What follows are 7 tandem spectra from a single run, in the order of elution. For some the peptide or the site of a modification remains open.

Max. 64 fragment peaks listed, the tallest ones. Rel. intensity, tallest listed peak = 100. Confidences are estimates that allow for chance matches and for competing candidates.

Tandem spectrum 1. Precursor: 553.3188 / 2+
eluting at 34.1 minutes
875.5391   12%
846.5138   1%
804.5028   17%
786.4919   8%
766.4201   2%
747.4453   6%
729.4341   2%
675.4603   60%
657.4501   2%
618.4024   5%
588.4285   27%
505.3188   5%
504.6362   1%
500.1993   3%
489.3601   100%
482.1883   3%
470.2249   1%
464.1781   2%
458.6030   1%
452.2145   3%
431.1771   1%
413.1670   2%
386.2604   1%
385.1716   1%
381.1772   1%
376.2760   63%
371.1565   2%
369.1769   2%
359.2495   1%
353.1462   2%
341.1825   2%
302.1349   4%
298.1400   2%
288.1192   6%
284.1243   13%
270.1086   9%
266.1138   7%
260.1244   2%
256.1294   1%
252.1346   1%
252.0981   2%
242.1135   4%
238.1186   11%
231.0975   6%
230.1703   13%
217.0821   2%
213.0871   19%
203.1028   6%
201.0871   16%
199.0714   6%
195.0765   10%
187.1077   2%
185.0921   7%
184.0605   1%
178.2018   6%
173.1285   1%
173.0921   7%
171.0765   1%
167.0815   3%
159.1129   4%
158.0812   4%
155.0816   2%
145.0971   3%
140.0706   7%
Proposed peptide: ETAESVLK[+229.1629]
Confidence: 0.99
Not ruled out: none
Calculated monoisotopic mass: 1104.6229 Da | Mass error: +0.1 ppm | Matched intensity: 79% | Cleavages seen: 6 of 7
Interpreted peaks: {"145.0971": "int(TA-CO)", "155.0816": "int(TA-H2O)", "159.1129": "int(SV-CO)", "173.0921": "int(TA)", "187.1077": "int(SV)", "199.0714": "int(ES-H2O)", "201.0871": "int(AE)", "203.1028": "a2", "213.0871": "b2-H2O", "217.0821": "int(ES)", "230.1703": "cleaved tag", "231.0975": "b2", "270.1086": "int(AES-H2O)", "284.1243": "b3-H2O", "288.1192": "int(AES)", "302.1349": "b3", "359.2495": "y1-NH3", "376.2760": "y1", "413.1670": "b4-H2O", "431.1771": "b4", "489.3601": "y2", "500.1993": "b5-H2O", "588.4285": "y3", "657.4501": "y4-H2O", "675.4603": "y4", "786.4919": "y5-H2O", "804.5028": "y5", "875.5391": "y6"}

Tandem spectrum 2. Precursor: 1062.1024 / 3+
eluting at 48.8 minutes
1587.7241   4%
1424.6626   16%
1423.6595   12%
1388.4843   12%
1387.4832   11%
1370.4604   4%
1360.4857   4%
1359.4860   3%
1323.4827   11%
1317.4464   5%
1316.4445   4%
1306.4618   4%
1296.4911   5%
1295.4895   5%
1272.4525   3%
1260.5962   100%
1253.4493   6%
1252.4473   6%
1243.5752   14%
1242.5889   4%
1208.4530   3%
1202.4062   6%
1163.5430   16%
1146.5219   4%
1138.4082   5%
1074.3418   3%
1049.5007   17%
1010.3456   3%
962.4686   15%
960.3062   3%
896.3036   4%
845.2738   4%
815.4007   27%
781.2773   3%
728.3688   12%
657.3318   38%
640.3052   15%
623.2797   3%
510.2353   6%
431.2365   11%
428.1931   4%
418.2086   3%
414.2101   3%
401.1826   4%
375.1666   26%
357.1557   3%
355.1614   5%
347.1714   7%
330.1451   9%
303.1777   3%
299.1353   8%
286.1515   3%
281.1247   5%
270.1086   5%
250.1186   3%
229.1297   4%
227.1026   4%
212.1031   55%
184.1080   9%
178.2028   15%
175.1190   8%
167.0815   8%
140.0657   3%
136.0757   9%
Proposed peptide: DGPMC[+57.0215]M[+15.9949]HDNQGGAPNYYPNSFSAPEQQR
Confidence: 0.55
Not ruled out: DGPM[+15.9949]C[+57.0215]MHDNQGGAPNYYPNSFSAPEQQR [0.40]
The fragments leave the site open.
Interpreted peaks, taking the likeliest candidate: {"136.0757": "immonium Y", "175.1190": "y1", "184.1080": "int(PN-CO)", "212.1031": "int(PN)", "227.1026": "int(PE)", "270.1086": "b3", "281.1247": "int(PNS-H2O)", "286.1515": "y2-NH3", "299.1353": "int(PNS)", "303.1777": "y2", "355.1614": "int(PEQ)", "375.1666": "int(PNY)", "414.2101": "y3-NH3", "431.2365": "y3", "640.3052": "y5-NH3", "657.3318": "y5", "728.3688": "y6", "781.2773": "b7-CH4SO", "815.4007": "y7", "845.2738": "b7", "896.3036": "b8-CH4SO", "960.3062": "b8", "962.4686": "y8", "1010.3456": "b9-CH4SO", "1049.5007": "y9", "1074.3418": "b9", "1138.4082": "b10-CH4SO", "1146.5219": "y10-NH3", "1163.5430": "y10", "1202.4062": "b10", "1242.5889": "y11-H2O", "1243.5752": "y11-NH3", "1252.4473": "b12-CH4SO", "1253.4493": "b12-CH4SO isotope", "1260.5962": "y11", "1316.4445": "b12", "1317.4464": "b12 isotope", "1323.4827": "b13-CH4SO", "1359.4860": "a13", "1360.4857": "a13 isotope", "1370.4604": "b13-NH3", "1387.4832": "b13", "1388.4843": "b13 isotope", "1423.6595": "y12", "1424.6626": "y12 isotope"}

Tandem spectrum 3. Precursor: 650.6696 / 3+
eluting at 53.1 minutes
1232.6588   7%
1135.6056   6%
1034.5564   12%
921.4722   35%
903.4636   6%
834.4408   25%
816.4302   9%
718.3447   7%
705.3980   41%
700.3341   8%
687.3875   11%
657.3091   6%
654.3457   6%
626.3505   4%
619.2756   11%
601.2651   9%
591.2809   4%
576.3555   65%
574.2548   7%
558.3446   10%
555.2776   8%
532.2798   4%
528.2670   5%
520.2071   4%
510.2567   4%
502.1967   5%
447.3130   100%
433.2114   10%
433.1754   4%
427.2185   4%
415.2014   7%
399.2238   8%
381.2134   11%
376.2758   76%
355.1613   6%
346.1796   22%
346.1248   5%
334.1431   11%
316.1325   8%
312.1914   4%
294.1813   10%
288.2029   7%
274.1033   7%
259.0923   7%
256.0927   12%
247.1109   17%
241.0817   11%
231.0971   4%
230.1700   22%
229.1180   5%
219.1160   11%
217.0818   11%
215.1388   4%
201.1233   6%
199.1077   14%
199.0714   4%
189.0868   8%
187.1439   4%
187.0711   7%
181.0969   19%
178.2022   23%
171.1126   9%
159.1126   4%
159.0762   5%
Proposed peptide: GESVM[+15.9949]VVPTLSEEEAK[+229.1629]
Confidence: 0.99
Not ruled out: none
Calculated monoisotopic mass: 1948.9866 Da | Mass error: +0.2 ppm | Matched intensity: 90% | Cleavages seen: 13 of 15
Interpreted peaks: {"159.0762": "a2", "171.1126": "int(PT-CO)", "181.0969": "int(PT-H2O)", "187.0711": "b2", "187.1439": "int(TL-CO)", "189.0868": "int(ES-CO)", "199.0714": "int(ES-H2O)", "199.1077": "int(PT)", "201.1233": "int(LS)", "215.1388": "int(TL)", "217.0818": "int(ES)", "219.1160": "int(VM[+15.9949]-CO)", "230.1700": "cleaved tag", "231.0971": "int(EE-CO)", "241.0817": "int(EE-H2O)", "247.1109": "int(VM[+15.9949])", "256.0927": "b3-H2O", "259.0923": "int(EE)", "274.1033": "b3", "294.1813": "int(PTL-H2O)", "312.1914": "int(PTL)", "316.1325": "int(SVM[+15.9949]-H2O)", "334.1431": "int(SVM[+15.9949])", "346.1248": "int(SEE)", "346.1796": "int(VM[+15.9949]V)", "355.1613": "b4-H2O", "376.2758": "y1", "399.2238": "int(PTLS)", "433.2114": "int(SVM[+15.9949]V)", "447.3130": "y2", "502.1967": "b5-H2O", "520.2071": "b5", "528.2670": "int(PTLSE)", "555.2776": "b6-CH4SO", "558.3446": "y3-H2O", "576.3555": "y3", "591.2809": "a6", "601.2651": "b6-H2O", "619.2756": "b6", "654.3457": "b7-CH4SO", "657.3091": "int(PTLSEE)", "687.3875": "y4-H2O", "700.3341": "b7-H2O", "705.3980": "y4", "718.3447": "b7", "816.4302": "y5-H2O", "834.4408": "y5", "903.4636": "y6-H2O", "921.4722": "y6", "1034.5564": "y7", "1135.6056": "y8", "1232.6588": "y9"}

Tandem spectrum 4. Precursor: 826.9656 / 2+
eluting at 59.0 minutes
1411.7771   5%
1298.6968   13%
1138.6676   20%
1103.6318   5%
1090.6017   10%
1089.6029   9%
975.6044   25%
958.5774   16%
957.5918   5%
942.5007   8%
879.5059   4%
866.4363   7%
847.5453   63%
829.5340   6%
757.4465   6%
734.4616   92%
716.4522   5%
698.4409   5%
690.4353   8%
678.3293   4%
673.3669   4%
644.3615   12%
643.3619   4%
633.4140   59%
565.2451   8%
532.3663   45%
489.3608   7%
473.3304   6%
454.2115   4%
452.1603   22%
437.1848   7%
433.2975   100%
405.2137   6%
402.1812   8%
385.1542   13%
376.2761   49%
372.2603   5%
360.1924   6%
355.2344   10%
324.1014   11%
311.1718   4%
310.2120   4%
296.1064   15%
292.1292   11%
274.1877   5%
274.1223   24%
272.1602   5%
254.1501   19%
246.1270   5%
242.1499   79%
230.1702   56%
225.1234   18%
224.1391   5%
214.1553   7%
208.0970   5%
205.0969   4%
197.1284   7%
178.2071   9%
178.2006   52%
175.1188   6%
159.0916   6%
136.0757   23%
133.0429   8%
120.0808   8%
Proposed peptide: LQLC[+57.0215]YQLTTVGK[+229.1629]
Confidence: 0.99
Not ruled out: none
Calculated monoisotopic mass: 1651.9170 Da | Mass error: -0.2 ppm | Matched intensity: 76% | Cleavages seen: 10 of 11
Interpreted peaks: {"133.0429": "immonium C(cam)", "136.0757": "immonium Y", "214.1553": "a2", "224.1391": "b2-H2O", "225.1234": "b2-NH3", "230.1702": "cleaved tag", "242.1499": "b2", "246.1270": "int(LC[+57.0215]-CO)", "274.1223": "int(LC[+57.0215])", "292.1292": "int(YQ)", "296.1064": "int(C[+57.0215]Y-CO)", "324.1014": "int(C[+57.0215]Y)", "355.2344": "b3", "376.2761": "y1", "402.1812": "int(QLC[+57.0215])", "405.2137": "int(YQL)", "433.2975": "y2", "437.1848": "int(LC[+57.0215]Y)", "452.1603": "int(C[+57.0215]YQ)", "532.3663": "y3", "565.2451": "int(QLC[+57.0215]Y)", "633.4140": "y4", "678.3293": "b5", "716.4522": "y5-H2O", "734.4616": "y5", "829.5340": "y6-H2O", "847.5453": "y6", "957.5918": "y7-H2O", "958.5774": "y7-NH3", "975.6044": "y7", "1138.6676": "y8", "1298.6968": "y9", "1411.7771": "y10"}

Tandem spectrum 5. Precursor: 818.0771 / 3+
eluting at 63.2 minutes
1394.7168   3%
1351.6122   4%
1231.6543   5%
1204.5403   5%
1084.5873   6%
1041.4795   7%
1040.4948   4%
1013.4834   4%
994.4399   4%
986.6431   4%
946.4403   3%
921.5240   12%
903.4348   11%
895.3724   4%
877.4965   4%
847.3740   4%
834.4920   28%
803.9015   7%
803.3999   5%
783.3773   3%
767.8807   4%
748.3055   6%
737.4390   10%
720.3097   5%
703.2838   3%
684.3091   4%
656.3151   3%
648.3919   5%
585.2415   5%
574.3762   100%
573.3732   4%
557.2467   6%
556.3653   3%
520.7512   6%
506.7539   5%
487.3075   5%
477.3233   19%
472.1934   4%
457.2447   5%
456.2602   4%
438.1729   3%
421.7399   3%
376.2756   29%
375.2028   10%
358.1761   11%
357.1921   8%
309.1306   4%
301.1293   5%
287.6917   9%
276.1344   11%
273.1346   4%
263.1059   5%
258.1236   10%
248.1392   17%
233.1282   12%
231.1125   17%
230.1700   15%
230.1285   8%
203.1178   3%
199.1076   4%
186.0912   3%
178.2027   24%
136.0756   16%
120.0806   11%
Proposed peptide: QFVVFEGNHYFYSPYPTK[+229.1629]
Confidence: 0.99
Not ruled out: none
Calculated monoisotopic mass: 2451.2102 Da | Mass error: -0.3 ppm | Matched intensity: 70% | Cleavages seen: 11 of 17
Interpreted peaks: {"120.0806": "immonium F", "136.0756": "immonium Y", "199.1076": "int(PT)", "230.1700": "cleaved tag", "248.1392": "a2", "258.1236": "b2-H2O", "273.1346": "int(HY-CO)", "276.1344": "b2", "287.6917": "y3++", "301.1293": "int(HY)", "309.1306": "int(GNH)", "357.1921": "b3-H2O", "358.1761": "b3-NH3", "375.2028": "b3", "376.2756": "y1", "438.1729": "int(EGNH)", "456.2602": "b4-H2O", "457.2447": "b4-NH3", "472.1934": "int(GNHY)", "477.3233": "y2", "520.7512": "b9-H2O++", "556.3653": "y3-H2O", "574.3762": "y3", "737.4390": "y4", "834.4920": "y5", "903.4348": "b8-H2O", "921.5240": "y6", "1040.4948": "b9-H2O", "1041.4795": "b9-NH3", "1084.5873": "y7", "1204.5403": "b10-NH3", "1231.6543": "y8", "1351.6122": "b11-NH3", "1394.7168": "y9"}

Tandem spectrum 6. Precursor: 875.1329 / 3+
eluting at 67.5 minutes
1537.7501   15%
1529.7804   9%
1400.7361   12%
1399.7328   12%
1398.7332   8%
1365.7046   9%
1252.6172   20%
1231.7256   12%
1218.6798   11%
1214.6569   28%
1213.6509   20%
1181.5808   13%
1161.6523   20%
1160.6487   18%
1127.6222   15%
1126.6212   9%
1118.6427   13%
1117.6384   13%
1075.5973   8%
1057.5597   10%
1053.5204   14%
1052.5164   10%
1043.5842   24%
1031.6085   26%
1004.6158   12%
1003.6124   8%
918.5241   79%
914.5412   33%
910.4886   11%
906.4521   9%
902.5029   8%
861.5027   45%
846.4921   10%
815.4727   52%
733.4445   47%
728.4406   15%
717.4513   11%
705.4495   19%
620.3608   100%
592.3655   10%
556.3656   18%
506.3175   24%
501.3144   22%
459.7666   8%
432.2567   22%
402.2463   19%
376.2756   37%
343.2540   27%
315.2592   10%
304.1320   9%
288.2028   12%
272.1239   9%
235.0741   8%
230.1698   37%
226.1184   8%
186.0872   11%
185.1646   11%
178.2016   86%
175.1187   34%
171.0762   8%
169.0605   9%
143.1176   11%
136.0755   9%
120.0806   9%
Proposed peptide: [+229.1629]-LYNIQGIEGQSM[+15.9949]EVSNIVNIR at M+1
Confidence: 0.99
Not ruled out: none
Calculated monoisotopic mass: 2621.3686 Da | Matched intensity: 65% | Cleavages seen: 16 of 20
Interpreted peaks: {"136.0755": "immonium Y", "175.1187": "y1", "186.0872": "int(QG)", "230.1698": "cleaved tag", "235.0741": "int(SM[+15.9949])", "288.2028": "y2", "315.2592": "a1", "343.2540": "b1", "402.2463": "y3", "501.3144": "y4", "506.3175": "b2", "592.3655": "a3", "620.3608": "b3", "705.4495": "a4", "728.4406": "y6", "733.4445": "b4", "815.4727": "y7", "861.5027": "b5", "914.5412": "y8", "918.5241": "b6", "1003.6124": "a7", "1004.6158": "a7 isotope", "1031.6085": "b7", "1043.5842": "y9", "1126.6212": "y10-CH4SO", "1127.6222": "y10-CH4SO isotope", "1160.6487": "b8", "1161.6523": "b8 isotope", "1213.6509": "y11-CH4SO", "1214.6569": "y11-CH4SO isotope", "1398.7332": "y13-CH4SO", "1399.7328": "y13-CH4SO isotope", "1400.7361": "y13-CH4SO 2nd isotope"}

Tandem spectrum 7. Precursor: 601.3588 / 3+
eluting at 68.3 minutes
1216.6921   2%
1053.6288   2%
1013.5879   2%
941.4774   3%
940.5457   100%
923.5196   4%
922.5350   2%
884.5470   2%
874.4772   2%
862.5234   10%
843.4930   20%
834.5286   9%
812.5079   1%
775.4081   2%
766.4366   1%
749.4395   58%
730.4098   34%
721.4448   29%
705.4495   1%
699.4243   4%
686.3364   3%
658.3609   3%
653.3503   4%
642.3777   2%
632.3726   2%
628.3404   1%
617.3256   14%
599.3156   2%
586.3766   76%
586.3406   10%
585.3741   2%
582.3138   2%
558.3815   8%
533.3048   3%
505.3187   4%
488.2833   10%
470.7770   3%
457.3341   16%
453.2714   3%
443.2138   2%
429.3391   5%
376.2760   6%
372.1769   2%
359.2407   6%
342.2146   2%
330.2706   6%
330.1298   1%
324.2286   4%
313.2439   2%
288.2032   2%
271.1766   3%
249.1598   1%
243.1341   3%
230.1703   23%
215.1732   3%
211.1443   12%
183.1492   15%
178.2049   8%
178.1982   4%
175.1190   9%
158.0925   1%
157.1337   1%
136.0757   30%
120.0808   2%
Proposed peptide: K[+229.1629]VEYIPLLEEALR
Confidence: 0.95
Not ruled out: none
Calculated monoisotopic mass: 1801.0552 Da | Mass error: -0.4 ppm | Matched intensity: 87% | Cleavages seen: 11 of 12
Interpreted peaks: {"136.0757": "immonium Y", "158.0925": "y1-NH3", "175.1190": "y1", "183.1492": "int(IP-CO)", "211.1443": "int(IP)", "230.1703": "cleaved tag", "243.1341": "int(LE)", "271.1766": "y2-NH3", "288.2032": "y2", "324.2286": "int(IPL)", "330.1298": "int(EEA)", "330.2706": "a1", "342.2146": "y3-NH3", "359.2407": "y3", "372.1769": "int(LEE)", "429.3391": "a2", "443.2138": "int(LEEA)", "453.2714": "int(PLLE)", "457.3341": "b2", "470.7770": "y8++", "488.2833": "y4", "558.3815": "a3", "582.3138": "int(PLLEE)", "586.3766": "b3", "599.3156": "y5-H2O", "617.3256": "y5", "653.3503": "int(PLLEEA)", "721.4448": "a4", "730.4098": "y6", "749.4395": "b4", "834.5286": "a5", "843.4930": "y7", "862.5234": "b5", "922.5350": "y8-H2O", "923.5196": "y8-NH3", "940.5457": "y8", "1053.6288": "y9", "1216.6921": "y10"}

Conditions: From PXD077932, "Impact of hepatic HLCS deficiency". This sample is of Mus musculus origin. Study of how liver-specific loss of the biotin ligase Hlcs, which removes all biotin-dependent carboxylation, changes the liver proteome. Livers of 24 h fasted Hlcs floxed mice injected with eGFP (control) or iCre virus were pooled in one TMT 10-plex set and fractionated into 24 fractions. Sample details: run type: fraction series; material: liver; genotype: Hlcs floxed; time: 24 h fasted; tmt mix: eGFP-injected control and iCre-injected Hlcs liver knockout; fraction: 5. Digestion enzyme: trypsin. For these measurements the instrument was Orbitrap Fusion Lumos and fragmentation was done by HCD.